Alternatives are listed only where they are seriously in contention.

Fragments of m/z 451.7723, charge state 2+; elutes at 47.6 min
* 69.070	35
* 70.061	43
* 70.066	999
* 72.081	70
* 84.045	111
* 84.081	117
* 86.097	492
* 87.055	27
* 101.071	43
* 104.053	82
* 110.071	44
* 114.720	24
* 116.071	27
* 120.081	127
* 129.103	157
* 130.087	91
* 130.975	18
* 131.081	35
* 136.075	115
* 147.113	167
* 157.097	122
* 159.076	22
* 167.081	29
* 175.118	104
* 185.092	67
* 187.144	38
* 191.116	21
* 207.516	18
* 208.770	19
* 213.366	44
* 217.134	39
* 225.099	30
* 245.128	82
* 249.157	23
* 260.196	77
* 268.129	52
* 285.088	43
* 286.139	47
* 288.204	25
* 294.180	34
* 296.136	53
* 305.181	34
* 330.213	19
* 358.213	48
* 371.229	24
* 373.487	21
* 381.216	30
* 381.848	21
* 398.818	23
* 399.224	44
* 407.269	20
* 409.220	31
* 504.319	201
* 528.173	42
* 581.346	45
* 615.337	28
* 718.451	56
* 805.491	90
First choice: PSTLPFIK
Assignment confidence: very strong
Modified residues: none; Chemical formula: C44H71N9O11; Calculated monoisotopic mass: 901.5273 Da; Precursor error: +3.0 ppm; Matched intensity: 69%; Observed mass: 901.530 Da
Interpreted peaks: 70.066 [imm. P], 86.097 [imm. L/I], 504.319 [y4], 147.113 [y1], 129.103 [y1-H2O], 120.081 [imm. F], 157.097 [a2], 84.081 [imm. K-NH3], 130.087 [y1-NH3], 805.491 [y7], 245.128 [int(PF)], 260.196 [y2], 185.092 [b2], 718.451 [y6], 268.129 [b3-H2O], 358.213 [int(LPF)], 286.139 [b3], 399.224 [b4], 217.134 [int(PF-CO)], 381.216 [b4-H2O], 167.081 [b2-H2O], 371.229 [a4], 407.269 [y3]

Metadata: The specimen is from Maribacter sp. MAR_2009_72. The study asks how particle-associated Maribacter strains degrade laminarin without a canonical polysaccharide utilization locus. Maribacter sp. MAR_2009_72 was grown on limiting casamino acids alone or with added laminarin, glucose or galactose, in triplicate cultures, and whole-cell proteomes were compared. The sample: strain: MAR_2009_72 (DSM 29384); material: cells; medium: HaHa_100V with 0.3 g/L casamino acids; treatment: galactose; dose: 2 g/L; time: harvest at OD600 0.25. Proteolysis was carried out with trypsin. Mass spectrometer: Q Exactive HF. Fragmentation method: HCD.